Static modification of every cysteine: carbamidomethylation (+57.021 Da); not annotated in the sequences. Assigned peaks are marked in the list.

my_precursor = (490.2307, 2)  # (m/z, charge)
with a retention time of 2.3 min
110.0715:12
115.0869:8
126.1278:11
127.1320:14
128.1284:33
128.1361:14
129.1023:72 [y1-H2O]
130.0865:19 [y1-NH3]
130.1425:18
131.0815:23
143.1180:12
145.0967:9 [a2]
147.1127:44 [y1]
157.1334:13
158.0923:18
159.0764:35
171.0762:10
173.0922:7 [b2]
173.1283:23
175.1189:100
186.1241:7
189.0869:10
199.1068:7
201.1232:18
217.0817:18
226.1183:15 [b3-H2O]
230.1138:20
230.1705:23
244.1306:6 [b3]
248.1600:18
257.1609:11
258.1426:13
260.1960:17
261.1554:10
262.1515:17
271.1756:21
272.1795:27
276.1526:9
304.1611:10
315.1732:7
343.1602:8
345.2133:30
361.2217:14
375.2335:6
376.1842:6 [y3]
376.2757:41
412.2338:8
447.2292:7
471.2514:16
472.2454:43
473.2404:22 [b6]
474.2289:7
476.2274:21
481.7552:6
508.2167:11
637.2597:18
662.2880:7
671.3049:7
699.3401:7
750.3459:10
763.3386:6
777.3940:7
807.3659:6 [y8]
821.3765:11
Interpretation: ATAATGMNDK
Estimated probability: 90%
Formula: C38H66N12O16S | Calculated monoisotopic mass: 978.4440 Da | Precursor mass error: +2.9 ppm | Share of listed intensity explained: 19% | Bonds covered: 5 of 9 | Species: Homo sapiens

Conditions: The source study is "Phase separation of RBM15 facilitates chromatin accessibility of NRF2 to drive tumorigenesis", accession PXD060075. The sample comes from Homo sapiens. Digestion: trypsin. Acquisition: HCD on Q Exactive.